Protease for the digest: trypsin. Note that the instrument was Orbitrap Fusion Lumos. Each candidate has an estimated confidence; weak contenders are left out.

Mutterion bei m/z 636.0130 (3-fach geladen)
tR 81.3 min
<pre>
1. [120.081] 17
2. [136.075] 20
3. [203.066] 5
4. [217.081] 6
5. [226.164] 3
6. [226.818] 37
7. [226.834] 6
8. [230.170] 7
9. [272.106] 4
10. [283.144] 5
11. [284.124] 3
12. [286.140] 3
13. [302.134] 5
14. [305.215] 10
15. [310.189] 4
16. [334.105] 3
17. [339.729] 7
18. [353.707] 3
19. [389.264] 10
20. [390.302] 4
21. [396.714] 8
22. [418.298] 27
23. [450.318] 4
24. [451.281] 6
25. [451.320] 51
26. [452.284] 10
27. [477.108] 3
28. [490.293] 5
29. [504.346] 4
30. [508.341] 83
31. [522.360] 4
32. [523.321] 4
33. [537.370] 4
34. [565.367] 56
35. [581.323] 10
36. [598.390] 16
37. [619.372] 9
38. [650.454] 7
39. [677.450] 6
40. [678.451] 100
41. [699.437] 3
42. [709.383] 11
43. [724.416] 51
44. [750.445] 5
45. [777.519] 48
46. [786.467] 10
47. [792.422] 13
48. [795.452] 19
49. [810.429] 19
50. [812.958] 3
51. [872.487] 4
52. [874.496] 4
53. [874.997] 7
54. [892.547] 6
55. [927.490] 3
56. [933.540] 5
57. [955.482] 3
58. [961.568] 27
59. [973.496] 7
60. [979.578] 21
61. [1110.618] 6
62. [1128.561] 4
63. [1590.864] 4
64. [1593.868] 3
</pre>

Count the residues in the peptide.
10 amino acid residues.

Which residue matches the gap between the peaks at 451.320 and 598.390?
Subtraction gives 147.070, which matches the residue mass of phenylalanine (F) (147.068).

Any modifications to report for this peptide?
Yes, record a TMTpro tag on the N-terminus and a TMTpro tag on K10.

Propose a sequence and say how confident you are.
[TMTpro]-FEQTYFSTFK[TMTpro]
ID confidence: 99%

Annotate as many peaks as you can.
120.081,Imm-F
136.075,Imm-Y
226.164,y(1)^2+
305.215,cleaved tag
451.320,y(1)
452.284,b(1)
581.323,b(2)
598.390,y(2)
699.437,y(3)
709.383,b(3)
786.467,y(4)
792.422,b(4)-18
810.429,b(4)
933.540,y(5)
955.482,b(5)-18
973.496,b(5)
Further peaks fit a co-eluting peptide: [TMTpro]-LFIVDSMASEGK[TMTpro] (3+, m/z 635.69): y(2) 508.341, b(2) 565.367, b(3) 678.451, y(4) 724.416, b(4) 777.519, y(5) 795.452, b(5) 892.547, b(6) 979.578, b(7) 1110.618, y(8) 1128.561